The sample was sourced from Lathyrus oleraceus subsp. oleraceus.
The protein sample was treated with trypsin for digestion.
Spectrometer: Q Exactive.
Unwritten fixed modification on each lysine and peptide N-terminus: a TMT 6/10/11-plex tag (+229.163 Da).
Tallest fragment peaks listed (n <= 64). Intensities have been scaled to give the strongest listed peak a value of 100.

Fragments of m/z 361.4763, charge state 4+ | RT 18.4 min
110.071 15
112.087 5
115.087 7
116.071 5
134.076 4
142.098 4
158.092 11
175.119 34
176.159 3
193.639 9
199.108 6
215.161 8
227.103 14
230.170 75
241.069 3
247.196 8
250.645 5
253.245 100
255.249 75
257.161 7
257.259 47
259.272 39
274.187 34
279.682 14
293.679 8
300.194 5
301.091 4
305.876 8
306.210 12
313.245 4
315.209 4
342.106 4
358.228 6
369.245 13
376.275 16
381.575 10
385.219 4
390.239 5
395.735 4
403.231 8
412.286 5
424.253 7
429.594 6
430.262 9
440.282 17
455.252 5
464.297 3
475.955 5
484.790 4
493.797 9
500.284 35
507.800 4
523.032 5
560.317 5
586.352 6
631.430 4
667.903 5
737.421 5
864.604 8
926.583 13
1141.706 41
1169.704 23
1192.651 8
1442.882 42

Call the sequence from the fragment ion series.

The 4+ precursor at m/z 361.4763 corresponds to a neutral mass of 1441.876 Da.

y series, read from the C-terminus, beginning at water plus a proton (19.018):
y1 175.119: +156.101 = R
y2 274.187: +99.068 = V
y3 403.231: +129.044 = E
y4 500.284: +97.053 = P
The last y ion falls 942.60 short of MH+, which corresponds to a stretch of undetermined residues

b series, N-terminal end first, starting from the mass of a proton (1.007):
b(n) 586.352: +585.345 = a stretch of undetermined residues
b(n) 1169.704: +583.352 = a stretch of undetermined residues
(MH+ - H2O) less the final b ion: 255.17 = a gap, perhaps R + V

b 586.352 plus y 500.284 differs from the neutral mass plus two protons by 357.25 = K(+229.16)

Reading, N- to C-terminus: [585.345 Da]KPEVR (unresolved stretches are given as masses).

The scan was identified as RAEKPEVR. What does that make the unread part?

585.345 = (tmt)-RAE (calculated 585.344)
Calculated mass 1441.877 Da; observed 1441.876 Da.

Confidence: 99%
Peaks accounted for:
| m/z | ion |
|---|---|
| 112.087 | imm R-NH3 |
| 158.092 | y1-NH3 |
| 175.119 | y1 |
| 193.639 | b1 2+ |
| 230.170 | intact tag |
| 250.645 | y4 2+ |
| 257.161 | y2-NH3 |
| 274.187 | y2 |
| 293.679 | b3 2+ |
| 315.209 | b4 3+ |
| 385.219 | y3-H2O |
| 403.231 | y3 |
| 440.282 | b2-NH3 |
| 484.790 | y6-H2O 2+ |
| 493.797 | y6 2+ |
| 500.284 | y4 |
| 586.352 | b3 |
| 926.583 | b4-NH3 |
| 1141.706 | a6 |
| 1169.704 | b6 |
| 1442.882 | parent |